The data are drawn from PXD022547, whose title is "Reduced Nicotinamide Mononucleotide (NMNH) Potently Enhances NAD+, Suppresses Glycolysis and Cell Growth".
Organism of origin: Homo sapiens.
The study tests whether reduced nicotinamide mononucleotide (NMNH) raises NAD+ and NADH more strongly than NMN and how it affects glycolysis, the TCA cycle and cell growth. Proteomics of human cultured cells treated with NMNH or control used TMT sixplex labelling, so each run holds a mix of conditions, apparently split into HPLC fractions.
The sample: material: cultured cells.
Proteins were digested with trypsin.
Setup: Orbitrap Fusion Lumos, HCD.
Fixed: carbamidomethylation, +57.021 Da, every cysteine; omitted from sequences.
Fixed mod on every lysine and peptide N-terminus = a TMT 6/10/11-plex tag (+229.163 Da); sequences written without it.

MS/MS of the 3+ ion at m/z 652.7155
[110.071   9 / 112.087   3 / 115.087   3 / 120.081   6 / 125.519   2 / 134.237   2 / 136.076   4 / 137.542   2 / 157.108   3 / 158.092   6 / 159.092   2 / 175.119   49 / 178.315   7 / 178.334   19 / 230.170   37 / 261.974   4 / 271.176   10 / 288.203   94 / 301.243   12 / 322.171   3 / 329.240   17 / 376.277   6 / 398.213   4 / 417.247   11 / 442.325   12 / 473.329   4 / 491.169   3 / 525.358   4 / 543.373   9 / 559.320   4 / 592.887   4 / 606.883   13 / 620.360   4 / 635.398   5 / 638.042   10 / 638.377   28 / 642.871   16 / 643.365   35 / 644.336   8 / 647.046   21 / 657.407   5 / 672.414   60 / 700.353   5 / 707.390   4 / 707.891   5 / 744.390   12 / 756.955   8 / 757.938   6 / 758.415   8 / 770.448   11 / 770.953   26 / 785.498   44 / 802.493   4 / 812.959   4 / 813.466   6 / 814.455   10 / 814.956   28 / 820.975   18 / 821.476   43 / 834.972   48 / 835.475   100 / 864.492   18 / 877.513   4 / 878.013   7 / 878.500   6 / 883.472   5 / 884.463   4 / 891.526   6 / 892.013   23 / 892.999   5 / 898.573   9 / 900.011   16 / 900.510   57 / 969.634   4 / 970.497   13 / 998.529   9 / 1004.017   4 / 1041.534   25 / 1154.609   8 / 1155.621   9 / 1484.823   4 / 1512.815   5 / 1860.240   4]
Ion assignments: imm R-NH3 = 112.087, y_1-H2O = 157.108, y_1-NH3 = 158.092, y_1 = 175.119, tag ion = 230.170, y_2-NH3 = 271.176, y_2 = 288.203, a_1 = 301.243, y_5²⁺ = 322.171, b_1 = 329.240, y_3 = 417.247, b_2 = 442.325, b_3-H2O = 525.358, b_3 = 543.373, b_9²⁺ = 606.883, y_11²⁺ = 642.871, parent-NH3³⁺ = 647.046, b_10²⁺ = 657.407, b_4 = 672.414, y_12²⁺ = 707.390, y_12²⁺ M+1 = 707.891, y_6 = 744.390, b_12²⁺ = 770.448, b_5 = 785.498, y_14²⁺ = 814.455, b_13²⁺ = 834.972, y_7-NH3 = 883.472, b_14²⁺ = 891.526, b_6 = 898.573, b_7 = 969.634, y_8-NH3 = 970.497, y_9-NH3 = 1041.534, y_10-NH3 = 1154.609, y_10-NH3 M+1 = 1155.621
Best match: VLTEIIASRTPEELR
Confidence: very high, 99%
Modifications: only the fixed ones; Calculated monoisotopic mass: 1955.1254 Da; Mass error: -0.4 ppm; Bond coverage: 12 of 14; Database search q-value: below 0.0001; Protein match: Annexin A5 (ANXA5, P08758); Residues: 109-123; Protein's organism: Homo sapiens; Stretches of unproven order: S8-R9, P11-E12